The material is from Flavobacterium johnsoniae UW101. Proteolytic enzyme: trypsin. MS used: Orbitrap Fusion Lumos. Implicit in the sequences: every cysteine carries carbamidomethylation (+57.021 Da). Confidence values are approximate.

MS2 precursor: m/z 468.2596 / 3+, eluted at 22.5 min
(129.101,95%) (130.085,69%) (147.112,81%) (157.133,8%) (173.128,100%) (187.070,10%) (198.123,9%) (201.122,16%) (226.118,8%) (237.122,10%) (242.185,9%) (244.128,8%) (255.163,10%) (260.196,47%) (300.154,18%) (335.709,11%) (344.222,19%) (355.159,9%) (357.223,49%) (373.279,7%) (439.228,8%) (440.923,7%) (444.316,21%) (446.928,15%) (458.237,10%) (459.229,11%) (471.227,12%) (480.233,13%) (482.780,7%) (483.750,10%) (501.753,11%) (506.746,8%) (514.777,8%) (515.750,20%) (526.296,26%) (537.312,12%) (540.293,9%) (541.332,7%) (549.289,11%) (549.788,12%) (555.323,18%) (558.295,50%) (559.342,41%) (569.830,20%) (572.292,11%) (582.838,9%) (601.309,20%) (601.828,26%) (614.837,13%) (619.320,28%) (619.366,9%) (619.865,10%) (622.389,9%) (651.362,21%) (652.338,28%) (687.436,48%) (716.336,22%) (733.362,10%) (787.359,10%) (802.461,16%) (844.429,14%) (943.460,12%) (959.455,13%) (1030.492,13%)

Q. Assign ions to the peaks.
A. 147.112 [y1], 260.196 [y2], 373.279 [y3], 444.316 [y4], 559.342 [y5], 687.436 [y6], 344.222 [y6²⁺], 802.461 [y7], 601.828 [y10²⁺], 651.362 [y11²⁺], 201.122 [b2], 357.223 [b3], 601.309 [b5], 716.336 [b6], 844.429 [b7], 959.455 [b8], 480.233 [b8²⁺], 1030.492 [b9], 515.750 [b9²⁺], 572.292 [b10²⁺], 129.101 [y1-H2O], 130.085 [y1-NH3], 242.185 [y2-H2O], 541.332 [y5-H2O], 335.709 [y6-NH3²⁺], 514.777 [y9-H2O²⁺], 569.830 [y10-CH4SO²⁺], 619.366 [y11-CH4SO²⁺], 537.312 [b5-CH4SO], 652.338 [b6-CH4SO], 471.227 [b8-H2O²⁺], 506.746 [b9-H2O²⁺], 173.128 [a2], 446.928 [p-CH4SO³⁺], 187.070 [internal DA], 244.128 [internal DK], 300.154 [internal DAI], 619.865 [y11-CH4SO²⁺ 13C]

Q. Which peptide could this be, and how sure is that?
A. TVRPM[+15.9949]DKDAILK 0.99